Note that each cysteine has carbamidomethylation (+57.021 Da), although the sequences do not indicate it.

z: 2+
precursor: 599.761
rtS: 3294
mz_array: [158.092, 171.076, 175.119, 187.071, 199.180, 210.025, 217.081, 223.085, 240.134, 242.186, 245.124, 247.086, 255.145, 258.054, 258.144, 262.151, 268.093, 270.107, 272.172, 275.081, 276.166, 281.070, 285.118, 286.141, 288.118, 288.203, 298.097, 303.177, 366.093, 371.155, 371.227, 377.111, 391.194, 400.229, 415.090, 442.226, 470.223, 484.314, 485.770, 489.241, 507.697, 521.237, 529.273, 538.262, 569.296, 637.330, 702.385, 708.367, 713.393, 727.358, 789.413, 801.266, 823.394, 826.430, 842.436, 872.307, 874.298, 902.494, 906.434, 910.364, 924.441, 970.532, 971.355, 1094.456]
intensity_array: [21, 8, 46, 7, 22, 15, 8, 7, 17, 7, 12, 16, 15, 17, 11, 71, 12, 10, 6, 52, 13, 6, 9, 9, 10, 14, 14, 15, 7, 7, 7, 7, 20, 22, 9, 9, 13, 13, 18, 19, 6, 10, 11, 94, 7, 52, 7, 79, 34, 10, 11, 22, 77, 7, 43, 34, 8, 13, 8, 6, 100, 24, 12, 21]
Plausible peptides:
1. NCTDAVFESR: 99%
Modified residues: only the fixed ones
Formula: C48H75N15O19S
Backbone bonds with an ion: 8 of 9
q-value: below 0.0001
Source protein: UvrABC system protein C (uvrC, Q5LMC7)
Position in protein: 165-174
Observed mass: 1197.507 Da
Peak labels:
mz,ion
158.09,y1-NH3
175.12,y1
187.07,int(DA)
217.08,int(TD)
245.12,y2-NH3
247.09,a2
258.05,b2-NH3
262.15,y2
270.11,int(TDA-H2O)
275.08,b2
286.14,int(DAV)
288.12,int(TDA)
377.11,int(CTD)
391.19,y3
521.24,y4-NH3
538.26,y4
637.33,y5
708.37,y6
823.39,y7
906.43,y8-H2O
924.44,y8
Likely also present: ILKEIAEGAPR/2 at m/z 598.85, with y2 272.17, y4 400.23, b4 484.31, y5 529.27, y7 713.39, y8 842.44, y9 970.53

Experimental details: The study's record names Alteromonas macleodii and Ruegeria pomeroyi DSS-3. Conditions of this sample: strain: DSS-3; material: cells; medium: glucose + acetate. Digestion enzyme: trypsin. Instrument | Orbitrap Fusion.